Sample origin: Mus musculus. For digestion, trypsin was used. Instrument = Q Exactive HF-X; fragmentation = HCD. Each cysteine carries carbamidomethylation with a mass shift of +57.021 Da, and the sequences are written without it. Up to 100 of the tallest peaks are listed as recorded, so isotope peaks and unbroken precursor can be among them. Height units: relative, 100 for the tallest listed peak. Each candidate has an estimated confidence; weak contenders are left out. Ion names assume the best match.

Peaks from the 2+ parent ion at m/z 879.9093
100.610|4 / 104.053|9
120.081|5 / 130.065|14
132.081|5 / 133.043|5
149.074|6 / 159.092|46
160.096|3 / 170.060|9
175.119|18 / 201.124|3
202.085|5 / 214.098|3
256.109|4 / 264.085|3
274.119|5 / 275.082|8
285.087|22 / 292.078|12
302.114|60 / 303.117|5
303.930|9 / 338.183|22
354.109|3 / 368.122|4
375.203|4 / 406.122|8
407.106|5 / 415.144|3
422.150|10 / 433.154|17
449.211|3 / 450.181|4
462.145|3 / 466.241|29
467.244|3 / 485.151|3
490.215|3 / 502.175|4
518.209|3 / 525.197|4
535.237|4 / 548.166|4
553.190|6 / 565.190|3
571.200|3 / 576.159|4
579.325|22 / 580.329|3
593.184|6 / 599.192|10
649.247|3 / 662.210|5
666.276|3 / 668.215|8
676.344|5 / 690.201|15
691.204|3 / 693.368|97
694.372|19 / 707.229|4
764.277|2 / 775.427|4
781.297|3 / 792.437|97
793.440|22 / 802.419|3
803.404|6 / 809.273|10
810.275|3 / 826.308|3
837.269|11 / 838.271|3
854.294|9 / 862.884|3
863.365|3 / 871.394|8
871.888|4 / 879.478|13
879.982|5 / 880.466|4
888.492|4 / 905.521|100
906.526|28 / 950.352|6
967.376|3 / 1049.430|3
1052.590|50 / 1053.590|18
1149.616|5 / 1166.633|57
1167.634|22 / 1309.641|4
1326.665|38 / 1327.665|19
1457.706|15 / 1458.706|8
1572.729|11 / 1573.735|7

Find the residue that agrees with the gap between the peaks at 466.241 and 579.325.
Difference 113.084, in line with leucine or isoleucine (L/I) (residue mass 113.084).

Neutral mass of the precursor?
From (m/z − 1.00728) × 2 we get 1757.804 Da.

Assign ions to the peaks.
175.119,y1
338.183,y2
466.241,y3
579.325,y4
693.368,y5
792.437,y6
905.521,y7
1052.590,y8
1166.633,y9
1326.665,y10
1457.706,y11
1572.729,y12
302.114,b2
433.154,b3
593.184,b4
707.229,b5
854.294,b6
967.376,b7
449.211,y3-NH3
676.344,y5-NH3
888.492,y7-NH3
1149.616,y9-NH3
1309.641,y10-NH3
415.144,b3-H2O
690.201,b5-NH3
837.269,b6-NH3
950.352,b7-NH3
1049.430,b8-NH3
274.119,a2
565.190,a4
871.394,precursor-NH3^2
264.085,int MC-CO
275.082,int CN
292.078,int MC
375.203,int NFL
406.122,int MCN
407.106,int DMC
422.150,int CNF
535.237,int CNFL
553.190,int MCNF
104.053,imm. M
120.081,imm. F
133.043,imm. C(cam)
159.092,imm. W
160.096,imm. W isotope
303.117,b2 isotope
467.244,y3 isotope
580.329,y4 isotope
691.204,b5-NH3 isotope
694.372,y5 isotope
793.440,y6 isotope
838.271,b6-NH3 isotope
871.888,precursor-NH3^2 isotope
906.526,y7 isotope
1053.590,y8 isotope
1167.634,y9 isotope
1327.665,y10 isotope
1458.706,y11 isotope
1573.735,y12 isotope

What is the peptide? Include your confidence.
WDMCNFLVNLQYR [99%]

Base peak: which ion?
What appears at m/z 905.521 is y7, namely the last 7 residues (LVNLQYR), charge 1+.

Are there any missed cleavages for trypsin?
No, none.